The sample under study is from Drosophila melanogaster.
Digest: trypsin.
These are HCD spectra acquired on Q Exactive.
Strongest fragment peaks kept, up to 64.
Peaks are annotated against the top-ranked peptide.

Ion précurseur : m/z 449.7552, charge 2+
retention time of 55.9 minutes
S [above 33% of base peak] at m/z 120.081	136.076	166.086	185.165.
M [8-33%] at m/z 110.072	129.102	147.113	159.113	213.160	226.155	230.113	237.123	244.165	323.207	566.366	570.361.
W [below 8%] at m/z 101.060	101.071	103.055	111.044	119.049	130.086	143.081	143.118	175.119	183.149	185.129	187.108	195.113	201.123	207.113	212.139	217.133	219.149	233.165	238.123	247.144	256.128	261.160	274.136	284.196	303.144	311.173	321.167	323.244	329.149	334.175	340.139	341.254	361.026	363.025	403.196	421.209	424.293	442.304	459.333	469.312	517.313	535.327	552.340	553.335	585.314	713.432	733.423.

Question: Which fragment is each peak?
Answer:
imm. Q: 101.07
imm. F: 120.08
imm. Y: 136.08
y1: 166.09
internal LV-CO: 185.17
internal VT: 201.12
internal LV: 213.16
internal TQ: 230.11
b3-H2O: 323.24
y2: 329.15
b3: 341.25
b4-H2O: 424.29
b4: 442.30
b5-NH3: 553.34
b5: 570.36
b6: 733.42

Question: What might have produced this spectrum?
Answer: KLVTQYF
Match confidence: 0.85

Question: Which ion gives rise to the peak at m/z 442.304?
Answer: m/z 442.304 is b4: the first 4 residues (KLVT), charge 1+.